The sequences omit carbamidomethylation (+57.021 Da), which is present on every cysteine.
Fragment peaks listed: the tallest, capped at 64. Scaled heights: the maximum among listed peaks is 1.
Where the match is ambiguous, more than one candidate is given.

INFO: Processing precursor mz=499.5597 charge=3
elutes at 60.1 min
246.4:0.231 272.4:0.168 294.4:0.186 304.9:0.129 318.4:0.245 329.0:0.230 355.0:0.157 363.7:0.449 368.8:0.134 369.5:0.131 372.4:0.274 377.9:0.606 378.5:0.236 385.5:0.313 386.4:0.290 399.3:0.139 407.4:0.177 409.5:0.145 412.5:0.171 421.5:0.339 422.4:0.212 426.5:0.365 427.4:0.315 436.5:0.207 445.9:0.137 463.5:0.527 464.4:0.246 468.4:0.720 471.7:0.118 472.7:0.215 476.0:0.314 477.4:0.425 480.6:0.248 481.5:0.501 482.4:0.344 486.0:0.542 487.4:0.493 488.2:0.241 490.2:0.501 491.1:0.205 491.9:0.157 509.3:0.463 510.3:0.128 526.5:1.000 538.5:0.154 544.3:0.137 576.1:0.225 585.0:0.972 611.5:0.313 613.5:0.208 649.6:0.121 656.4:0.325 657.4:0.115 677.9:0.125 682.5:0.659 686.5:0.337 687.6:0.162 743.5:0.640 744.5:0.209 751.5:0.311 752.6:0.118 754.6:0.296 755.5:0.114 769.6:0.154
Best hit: TM(ox)HGTPISFSCSR
Chance of being right: 0.98
Modifications: oxidation on M2 | Calculated mass: 1495.6548 Da | Precursor error: +1.7 ppm | Matched intensity: 22% | Protein match: Stabilin-1 (STAB1, Q9NY15) | Taxon: Homo sapiens | Precursor neutral mass: 1495.657 Da | Order taken from the database: T1-T5, P6-I7, C11-R13
Marked peaks: 372.4 y6 2+; 377.9 b7 2+; 421.5 b8 2+; 477.4 y8 2+; 509.3 y4; 510.3 y4 isotope; 538.5 b10 2+; 544.3 b5; 656.4 y5; 657.4 y5 isotope; 743.5 y6; 744.5 y6 isotope; 754.6 b7; 755.5 b7 isotope

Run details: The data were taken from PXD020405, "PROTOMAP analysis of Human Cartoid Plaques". The origin of the sample is Homo sapiens. Sample details: material: carotid atherosclerotic plaque tissue; clinical group: carotid atherosclerosis; method: SDS-PAGE in-gel tryptic digest, label-free LC-MS/MS; fraction: gel band 1. enzyme=trypsin. Peptide fragmentation: CID. Fragment tolerance: 0.5 m/z.